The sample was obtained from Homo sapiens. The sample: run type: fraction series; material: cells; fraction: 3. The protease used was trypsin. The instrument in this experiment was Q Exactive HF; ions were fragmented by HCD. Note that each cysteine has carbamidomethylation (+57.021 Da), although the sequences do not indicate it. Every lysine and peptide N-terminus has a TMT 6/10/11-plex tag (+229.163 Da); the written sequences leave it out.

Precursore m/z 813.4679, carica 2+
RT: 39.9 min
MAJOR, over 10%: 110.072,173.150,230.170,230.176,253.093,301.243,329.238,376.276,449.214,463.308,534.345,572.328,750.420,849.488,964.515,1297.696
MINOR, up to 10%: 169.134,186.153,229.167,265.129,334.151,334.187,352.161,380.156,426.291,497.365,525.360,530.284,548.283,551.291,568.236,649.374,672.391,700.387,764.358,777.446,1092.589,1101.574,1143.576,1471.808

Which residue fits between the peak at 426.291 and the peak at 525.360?
The distance between the peaks is 99.069, which fits the residue mass of valine (V), 99.068.

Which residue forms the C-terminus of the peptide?
Lysine, K.

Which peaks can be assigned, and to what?
376.28 [y1 +K]; 463.31 [y2 +S]; 534.35 [y3 +A]; 649.37 [y4 +D]; 750.42 [y5 +T]; 849.49 [y6 +V]; 964.52 [y7 +D]; 1101.57 [y8 +H]; 551.29 [y8^2]; 1297.70 [y10 +PV]; 329.24 [b1 +V]; 426.29 [b2 +P]; 525.36 [b3 +V]; 777.45 [b5 +HD]; 1092.59 [b8 +VTD]; 301.24 [a1]; 497.37 [a3]; 253.09 [int HD]; 334.19 [int PVH]; 352.16 [int VHD]; 449.21 [int PVHD]; 548.28 [int PVHDV]; 110.07 [H immonium]; 230.17 [cleaved tag]

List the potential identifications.
VPVHDVTDASK
Conf.: 0.99

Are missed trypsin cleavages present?
Count: 0.

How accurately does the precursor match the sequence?
The m/z calculates to 813.4668, so the error is +1.4 ppm.

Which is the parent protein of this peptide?
Filamin-A (FLNA, P21333), residues 1440 to 1450.

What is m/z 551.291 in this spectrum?
Peak at m/z 551.291, assigned y8^2: the last 8 residues (HDVTDASK), charge 2+.